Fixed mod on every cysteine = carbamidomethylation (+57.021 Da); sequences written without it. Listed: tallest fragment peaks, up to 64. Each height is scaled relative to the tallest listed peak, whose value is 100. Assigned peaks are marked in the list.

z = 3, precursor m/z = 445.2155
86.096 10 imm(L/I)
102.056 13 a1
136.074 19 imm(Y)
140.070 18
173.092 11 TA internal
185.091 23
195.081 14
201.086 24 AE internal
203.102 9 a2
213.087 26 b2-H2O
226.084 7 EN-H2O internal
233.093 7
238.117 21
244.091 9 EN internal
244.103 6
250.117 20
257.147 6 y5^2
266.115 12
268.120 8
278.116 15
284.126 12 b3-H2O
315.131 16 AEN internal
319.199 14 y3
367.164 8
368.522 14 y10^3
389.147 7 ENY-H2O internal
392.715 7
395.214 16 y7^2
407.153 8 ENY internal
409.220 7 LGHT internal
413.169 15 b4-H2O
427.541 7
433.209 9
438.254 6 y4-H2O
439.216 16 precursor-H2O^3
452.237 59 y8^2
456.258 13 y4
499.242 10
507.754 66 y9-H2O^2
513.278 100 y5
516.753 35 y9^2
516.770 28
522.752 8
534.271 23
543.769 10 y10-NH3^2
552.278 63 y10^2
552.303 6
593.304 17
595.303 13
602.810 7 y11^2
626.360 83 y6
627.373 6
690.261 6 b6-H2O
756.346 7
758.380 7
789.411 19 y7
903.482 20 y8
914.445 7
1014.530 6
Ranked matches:
1. ETAENYLGHTAK - confident
PTMs: none; Theoretical neutral mass: 1332.6310 Da; Backbone bonds with an ion: 9 of 11; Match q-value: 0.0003; Protein: Stress-70 protein, mitochondrial (HSPA9, P38646); Location: 176-187; Taxon: Homo sapiens

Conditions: Sampled organism(s): Homo sapiens. One-shot shotgun proteome profiling of a human induced pluripotent stem cell line without prefractionation, using a long monolithic silica C18 capillary column and a long gradient. Measurements were made in triplicate to build a customised protein database. Recorded for this sample: strain: 201B7 induced pluripotent stem cell line (passage 32); material: cell lysate tryptic digest. Proteins were proteolysed with trypsin. Note that the instrument was TripleTOF 5600.